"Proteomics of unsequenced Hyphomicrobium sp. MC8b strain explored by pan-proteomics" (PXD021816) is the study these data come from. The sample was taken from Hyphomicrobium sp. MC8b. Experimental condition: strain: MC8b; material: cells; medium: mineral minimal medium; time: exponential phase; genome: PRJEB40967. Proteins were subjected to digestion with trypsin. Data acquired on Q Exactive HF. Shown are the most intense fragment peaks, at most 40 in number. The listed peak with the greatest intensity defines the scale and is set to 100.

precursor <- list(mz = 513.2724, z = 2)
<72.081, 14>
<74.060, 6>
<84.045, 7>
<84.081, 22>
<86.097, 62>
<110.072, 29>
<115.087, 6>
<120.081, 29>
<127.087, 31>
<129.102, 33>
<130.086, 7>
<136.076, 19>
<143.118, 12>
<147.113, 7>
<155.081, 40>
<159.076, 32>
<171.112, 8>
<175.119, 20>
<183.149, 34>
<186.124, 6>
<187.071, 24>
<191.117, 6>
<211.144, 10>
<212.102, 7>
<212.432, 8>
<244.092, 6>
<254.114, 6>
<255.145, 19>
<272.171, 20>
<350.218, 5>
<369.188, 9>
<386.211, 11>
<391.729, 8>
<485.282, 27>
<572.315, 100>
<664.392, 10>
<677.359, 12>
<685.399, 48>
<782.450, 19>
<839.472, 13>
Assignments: y1 +R at 175.119; y2 +P at 272.171; y3 +N at 386.211; y4 +V at 485.282; y5 +S at 572.315; y6 +L at 685.399; y7 +P at 782.450; y7²⁺ at 391.729; y8 +G at 839.472; b2 +DA at 187.071; b3 +G at 244.092; y2-NH3 at 255.145; y3-NH3 at 369.188; a2 at 159.076; internal-GP-CO at 127.087; internal-GP at 155.081; internal-PL-CO at 183.149; internal-PL at 211.144; internal-NP at 212.102; imm V at 72.081; imm L/I at 86.097
Proposed sequence: DAGPLSVNPR (high, 99%)
Elemental formula: C43H72N14O15
Precursor error: +0.1 ppm
Intensity explained: 70%
Cleavages seen: 8 of 9
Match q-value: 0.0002
Source protein: Soluble lytic murein transglycosylase (SAMN04488557_1038, A0A1I7N1S0)